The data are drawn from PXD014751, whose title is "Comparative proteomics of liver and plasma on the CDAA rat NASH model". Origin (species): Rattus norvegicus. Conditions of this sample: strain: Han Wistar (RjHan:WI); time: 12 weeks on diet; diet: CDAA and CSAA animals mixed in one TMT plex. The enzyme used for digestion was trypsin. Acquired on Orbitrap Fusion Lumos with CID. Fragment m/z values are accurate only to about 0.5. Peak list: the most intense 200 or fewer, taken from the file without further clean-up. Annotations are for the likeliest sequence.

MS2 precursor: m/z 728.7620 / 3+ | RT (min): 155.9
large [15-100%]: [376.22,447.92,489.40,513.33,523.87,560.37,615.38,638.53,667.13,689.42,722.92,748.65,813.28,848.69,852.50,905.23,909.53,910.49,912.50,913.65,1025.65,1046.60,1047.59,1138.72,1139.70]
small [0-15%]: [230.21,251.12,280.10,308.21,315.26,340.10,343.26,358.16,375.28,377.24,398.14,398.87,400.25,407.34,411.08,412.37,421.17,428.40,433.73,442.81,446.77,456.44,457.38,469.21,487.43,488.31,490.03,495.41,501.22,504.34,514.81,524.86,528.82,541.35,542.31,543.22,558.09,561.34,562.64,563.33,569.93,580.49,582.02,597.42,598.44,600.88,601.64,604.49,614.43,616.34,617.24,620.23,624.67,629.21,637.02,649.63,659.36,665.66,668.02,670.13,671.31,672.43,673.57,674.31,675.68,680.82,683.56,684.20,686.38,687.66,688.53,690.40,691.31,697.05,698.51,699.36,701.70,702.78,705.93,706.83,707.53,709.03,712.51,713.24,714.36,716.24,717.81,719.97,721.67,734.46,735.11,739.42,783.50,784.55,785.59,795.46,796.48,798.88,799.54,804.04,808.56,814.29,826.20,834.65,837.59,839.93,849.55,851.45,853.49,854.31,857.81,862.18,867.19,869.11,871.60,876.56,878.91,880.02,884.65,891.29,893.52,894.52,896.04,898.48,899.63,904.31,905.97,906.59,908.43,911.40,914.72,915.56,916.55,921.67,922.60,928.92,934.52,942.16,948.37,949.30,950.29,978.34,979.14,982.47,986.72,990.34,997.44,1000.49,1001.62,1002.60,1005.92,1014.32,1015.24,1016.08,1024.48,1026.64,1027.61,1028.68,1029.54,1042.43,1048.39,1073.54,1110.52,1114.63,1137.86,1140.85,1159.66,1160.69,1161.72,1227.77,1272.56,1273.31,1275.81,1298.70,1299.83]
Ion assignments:
343.26	b_1
376.22	y_1
377.24	y_1 M+1
487.43	b_3
488.31	b_3 M+1
489.40	y_2
513.33	b_8 2+
523.87	y_7 2+
560.37	y_3
561.34	y_3 M+1
615.38	b_4
616.34	b_4 M+1
637.02	y_9 2+
638.53	b_10 2+
667.13	b_11 2+
686.38	y_10 2+
689.42	y_4
690.40	y_4 M+1
712.51	b_5
722.92	parent-H2O 3+
748.65	b_12 2+
795.46	b_6-H2O
813.28	b_13 2+
848.69	b_14 2+
852.50	y_5
853.49	y_5 M+1
905.23	b_15 2+
909.53	y_6
910.49	y_6 M+1
912.50	b_7
913.65	b_7 M+1
921.67	y_15 2+
1025.65	b_8
1026.64	b_8 M+1
1046.60	y_7
1047.59	y_7 M+1
1138.72	b_9
1139.70	b_9 M+1
1159.66	y_8
1160.69	y_8 M+1
Call: (tmt)-LGSQPTVILHGYEAIK(tmt) (0.99)
Molecular formula: C95[13C]8H168N22[15N]2O27
Calculated monoisotopic mass: 2183.2720 Da
Error: -3.6 ppm
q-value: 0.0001
Peptide ends: one end was not made by the enzyme